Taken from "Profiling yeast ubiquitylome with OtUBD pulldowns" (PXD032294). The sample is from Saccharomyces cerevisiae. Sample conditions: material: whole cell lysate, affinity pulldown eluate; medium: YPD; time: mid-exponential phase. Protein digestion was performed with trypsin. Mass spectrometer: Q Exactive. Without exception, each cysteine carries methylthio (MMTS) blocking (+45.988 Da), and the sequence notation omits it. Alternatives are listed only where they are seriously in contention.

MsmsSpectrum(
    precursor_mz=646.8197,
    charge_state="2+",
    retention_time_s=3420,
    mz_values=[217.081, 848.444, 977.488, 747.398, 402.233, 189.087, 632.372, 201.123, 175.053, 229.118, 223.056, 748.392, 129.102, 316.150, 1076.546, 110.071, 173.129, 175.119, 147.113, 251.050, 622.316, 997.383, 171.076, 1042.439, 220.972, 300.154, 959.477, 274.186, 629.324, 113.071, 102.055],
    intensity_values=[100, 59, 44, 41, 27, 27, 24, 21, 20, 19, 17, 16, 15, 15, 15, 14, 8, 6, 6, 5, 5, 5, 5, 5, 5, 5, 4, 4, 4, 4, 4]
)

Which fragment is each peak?
y1+ +R 175.119, y2+ +V 274.186, y6+ 632.372, y7+ +N[Deamidated] 747.398, y8+ +T 848.444, y9+ +E 977.488, y10+ +V 1076.546, b2+ +SE 217.081, b3+ +V 316.150, y9-H2O+ 959.477, a2+ 189.087, internal SI-CO 173.129, internal SI 201.123, internal EV 229.118, imm(E) 102.055

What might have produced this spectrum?
SEVETN[Deamidated]GTSIVR
P(correct): 99%

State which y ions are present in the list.
y1, y2, y6, y7, y8, y9 and y10.